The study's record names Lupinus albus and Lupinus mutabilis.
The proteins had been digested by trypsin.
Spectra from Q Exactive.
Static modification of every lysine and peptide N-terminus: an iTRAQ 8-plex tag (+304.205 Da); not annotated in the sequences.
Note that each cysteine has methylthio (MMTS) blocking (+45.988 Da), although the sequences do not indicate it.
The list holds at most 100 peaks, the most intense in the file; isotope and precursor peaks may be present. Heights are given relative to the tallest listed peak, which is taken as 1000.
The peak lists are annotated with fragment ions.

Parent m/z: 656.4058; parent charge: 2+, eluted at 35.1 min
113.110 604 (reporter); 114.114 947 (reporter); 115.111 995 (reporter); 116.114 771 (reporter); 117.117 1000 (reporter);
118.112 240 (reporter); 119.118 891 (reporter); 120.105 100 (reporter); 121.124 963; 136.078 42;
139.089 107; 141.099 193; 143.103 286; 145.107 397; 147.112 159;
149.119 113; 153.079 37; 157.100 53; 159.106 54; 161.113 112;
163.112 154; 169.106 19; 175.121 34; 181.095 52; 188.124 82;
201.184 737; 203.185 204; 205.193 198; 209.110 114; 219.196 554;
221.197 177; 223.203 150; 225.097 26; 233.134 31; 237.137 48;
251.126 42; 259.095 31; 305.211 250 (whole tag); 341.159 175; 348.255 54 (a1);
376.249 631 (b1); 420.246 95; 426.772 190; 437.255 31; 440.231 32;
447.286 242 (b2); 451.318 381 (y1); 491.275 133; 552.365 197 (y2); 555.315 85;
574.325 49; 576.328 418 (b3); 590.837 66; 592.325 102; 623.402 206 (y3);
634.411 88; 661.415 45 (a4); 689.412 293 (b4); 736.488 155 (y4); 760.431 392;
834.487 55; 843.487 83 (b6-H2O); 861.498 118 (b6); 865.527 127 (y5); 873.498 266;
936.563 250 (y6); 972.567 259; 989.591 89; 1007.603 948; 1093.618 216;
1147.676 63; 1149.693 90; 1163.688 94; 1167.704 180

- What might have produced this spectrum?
  * AAELATK [firm]

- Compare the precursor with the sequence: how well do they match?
  We calculate m/z 656.4082, so the error is -3.7 ppm.

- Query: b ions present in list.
  b1, b2, b3, b4 and b6.

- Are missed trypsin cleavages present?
  No missed sites.